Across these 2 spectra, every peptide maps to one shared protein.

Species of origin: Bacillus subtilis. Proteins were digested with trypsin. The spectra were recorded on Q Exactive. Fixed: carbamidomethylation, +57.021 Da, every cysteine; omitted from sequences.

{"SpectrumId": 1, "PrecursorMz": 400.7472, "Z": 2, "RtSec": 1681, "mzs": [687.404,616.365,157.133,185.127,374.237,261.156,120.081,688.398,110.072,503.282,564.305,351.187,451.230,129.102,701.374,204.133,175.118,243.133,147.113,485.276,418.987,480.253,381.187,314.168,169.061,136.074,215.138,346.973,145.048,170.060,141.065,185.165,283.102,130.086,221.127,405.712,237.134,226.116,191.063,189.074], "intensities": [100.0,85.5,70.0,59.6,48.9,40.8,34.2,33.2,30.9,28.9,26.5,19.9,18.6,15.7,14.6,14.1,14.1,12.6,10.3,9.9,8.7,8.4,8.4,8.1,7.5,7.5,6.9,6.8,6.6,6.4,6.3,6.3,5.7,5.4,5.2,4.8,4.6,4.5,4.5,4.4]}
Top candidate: IALELGGK
Est. probability: 99%
Marked peaks:
687.40: y7
616.37: y6
157.13: a2
185.13: b2
374.24: y4
261.16: y3
503.28: y5
129.10: y1-H2O
204.13: y2
243.13: LE internal
147.11: y1
485.28: y5-H2O
215.14: LE-CO internal
130.09: y1-NH3

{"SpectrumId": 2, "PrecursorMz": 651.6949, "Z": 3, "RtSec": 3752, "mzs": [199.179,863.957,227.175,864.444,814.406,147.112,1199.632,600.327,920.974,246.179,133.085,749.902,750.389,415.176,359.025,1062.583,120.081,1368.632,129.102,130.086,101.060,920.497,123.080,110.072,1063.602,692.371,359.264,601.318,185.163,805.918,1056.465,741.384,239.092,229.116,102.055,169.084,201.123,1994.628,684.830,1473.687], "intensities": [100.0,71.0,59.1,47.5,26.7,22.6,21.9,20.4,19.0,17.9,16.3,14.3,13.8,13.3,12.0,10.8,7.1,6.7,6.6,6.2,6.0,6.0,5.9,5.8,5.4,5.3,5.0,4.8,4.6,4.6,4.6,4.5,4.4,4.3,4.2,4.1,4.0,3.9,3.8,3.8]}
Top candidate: LLVEDAIHDQFLAELVK
Est. probability: 99%
Marked peaks:
199.18: a2
863.96: y15 2+
227.18: b2
814.41: y14 2+
147.11: y1
1199.63: y10
600.33: y10 2+
246.18: y2
749.90: y13 2+
1062.58: y9
120.08: imm(F)
129.10: y1-H2O
130.09: y1-NH3
920.50: y16 2+
110.07: imm(H)
359.26: y3
805.92: y14-NH3 2+
741.38: y13-NH3 2+
229.12: VE internal
102.06: imm(E)
201.12: VE-CO internal

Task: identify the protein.
Betaine aldehyde dehydrogenase (gbsA, P71016).

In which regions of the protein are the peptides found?
IALELGGK (246-253), LLVEDAIHDQFLAELVK (289-305).

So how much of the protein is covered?
The covered part amounts to 25 of 490 residues (5%).